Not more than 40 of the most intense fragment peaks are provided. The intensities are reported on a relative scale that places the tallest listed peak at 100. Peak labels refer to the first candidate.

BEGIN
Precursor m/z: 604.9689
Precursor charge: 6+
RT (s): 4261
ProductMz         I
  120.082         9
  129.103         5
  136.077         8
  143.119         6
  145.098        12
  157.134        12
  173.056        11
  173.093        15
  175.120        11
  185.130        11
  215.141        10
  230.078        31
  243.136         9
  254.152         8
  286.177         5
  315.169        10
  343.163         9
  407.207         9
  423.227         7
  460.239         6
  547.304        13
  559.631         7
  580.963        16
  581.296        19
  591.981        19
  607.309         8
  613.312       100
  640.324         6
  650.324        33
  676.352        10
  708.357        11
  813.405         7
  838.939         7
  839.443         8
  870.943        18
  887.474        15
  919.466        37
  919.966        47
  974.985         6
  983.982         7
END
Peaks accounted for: y1 +R (175.120); y4 +PM(ox)K (547.304); y5 +E (676.352); y6 +H (813.405); y6(2+) (407.207); y12(2+) (708.357); y15(2+) +PLD (870.943); y15(3+) (580.963); y16(2+) +P (919.466); y16(3+) (613.312); y17(2+) +E (983.982); b2 +DG (173.056); b3 +G (230.078); b4 +L (343.163); y15-CH4SO(2+) (838.939); y17-H2O(2+) (974.985); a4 (315.169); internal TA-CO (145.098); internal LA-CO (157.134); internal TA (173.093); internal LA (185.130); internal IE-CO (215.141); internal IE (243.136); internal TAI (286.177); internal PPLD (423.227); y15(3+) isotope (581.296); y15-CH4SO(2+) isotope (839.443); y16(2+) isotope (919.966)
Rank 1: DGGLGADGTATSSLAVTAIEPPLDHLAGSHHEPM(ox)KR, 90%
Chemical formula: C153H246N46O54S
Bond coverage: 11 of 35
Source protein: Two-component response regulator-like APRR1 (APRR1, Q9LKL2)
Position in protein: 211-246
Organism: Arabidopsis thaliana
Residues whose order the peaks leave open: D1-G2, G5-I19, P22-D24, H25-H30, P33-K35

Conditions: Sampled organism(s): Arabidopsis thaliana. Protein digestion was performed with trypsin. Instrument used: Orbitrap Exploris 480. Fragmentation used: HCD.